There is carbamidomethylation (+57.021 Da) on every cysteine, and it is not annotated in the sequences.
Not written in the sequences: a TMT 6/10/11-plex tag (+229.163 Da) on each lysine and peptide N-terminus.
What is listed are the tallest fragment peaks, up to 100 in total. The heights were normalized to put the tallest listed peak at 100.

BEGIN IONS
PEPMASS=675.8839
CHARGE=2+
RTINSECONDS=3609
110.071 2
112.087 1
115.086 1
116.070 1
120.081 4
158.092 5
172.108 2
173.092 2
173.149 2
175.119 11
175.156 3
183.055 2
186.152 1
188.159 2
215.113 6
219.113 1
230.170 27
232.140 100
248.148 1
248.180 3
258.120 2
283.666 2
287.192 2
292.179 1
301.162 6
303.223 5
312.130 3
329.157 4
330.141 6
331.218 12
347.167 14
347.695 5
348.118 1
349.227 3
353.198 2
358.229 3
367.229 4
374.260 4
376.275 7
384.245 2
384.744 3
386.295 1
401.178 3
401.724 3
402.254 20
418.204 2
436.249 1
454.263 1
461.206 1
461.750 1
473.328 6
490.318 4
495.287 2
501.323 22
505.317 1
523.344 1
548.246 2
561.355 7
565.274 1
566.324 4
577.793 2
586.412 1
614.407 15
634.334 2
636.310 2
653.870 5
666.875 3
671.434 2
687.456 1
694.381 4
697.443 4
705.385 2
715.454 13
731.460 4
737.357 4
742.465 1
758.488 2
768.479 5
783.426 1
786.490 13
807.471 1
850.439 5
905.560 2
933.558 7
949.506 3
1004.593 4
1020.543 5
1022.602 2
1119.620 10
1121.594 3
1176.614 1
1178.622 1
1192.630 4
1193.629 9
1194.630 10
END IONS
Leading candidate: TLGLTVNM(+15.99)TR
Probability correct: 0.95
Modified residues: oxidation on M8
Cleavages seen: 5 of 9
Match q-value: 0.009
From protein: Usp47 protein (Usp47, Q6PFY4)
Precursor neutral mass: 1349.753 Da
Order not fixed by the main ion series: L2-G3, V6-T9
Annotation: 112.087 (R-NH3 immonium) | 158.092 (y1-NH3) | 175.119 (y1) | 230.170 (cleaved tag) | 303.223 (a1) | 331.218 (b1) | 473.328 (a3) | 501.323 (b3) | 586.412 (a4) | 614.407 (b4) | 636.310 (y5) | 666.875 (p-H2O++) | 687.456 (a5) | 697.443 (b5-H2O) | 715.454 (b5) | 737.357 (y6) | 850.439 (y7) | 1020.543 (y9)

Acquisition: The study covers Homo sapiens and Mus musculus. Sample conditions: method: TMT isobaric labelling, high pH reversed-phase fractionation, nanoLC-MS/MS DDA; fraction: fraction 3. Digest: trypsin. The experiment used HCD for fragmentation.